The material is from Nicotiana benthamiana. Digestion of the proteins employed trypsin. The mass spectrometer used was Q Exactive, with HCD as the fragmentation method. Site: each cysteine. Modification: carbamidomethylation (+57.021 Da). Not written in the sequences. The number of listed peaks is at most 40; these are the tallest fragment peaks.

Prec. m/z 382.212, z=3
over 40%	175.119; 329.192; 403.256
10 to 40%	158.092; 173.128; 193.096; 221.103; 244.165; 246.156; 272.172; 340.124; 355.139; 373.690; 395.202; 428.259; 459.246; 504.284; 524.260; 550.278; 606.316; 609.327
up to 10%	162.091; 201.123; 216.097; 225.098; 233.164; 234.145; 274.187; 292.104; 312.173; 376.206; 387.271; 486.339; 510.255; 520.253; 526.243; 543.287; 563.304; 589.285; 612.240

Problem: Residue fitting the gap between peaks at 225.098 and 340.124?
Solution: gap=115.026; residue=aspartate (D); residue mass=115.027

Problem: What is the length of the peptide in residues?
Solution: Number of residues: 9.

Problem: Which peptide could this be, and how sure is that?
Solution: HSDYRVIVR 0.99

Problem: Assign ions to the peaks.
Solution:
403.256	y6^2
175.119	y1
504.284	y8^2
340.124	b3
158.092	y1-17
387.271	y3
486.339	y4
274.187	y2
225.098	b2
376.206	p-18^3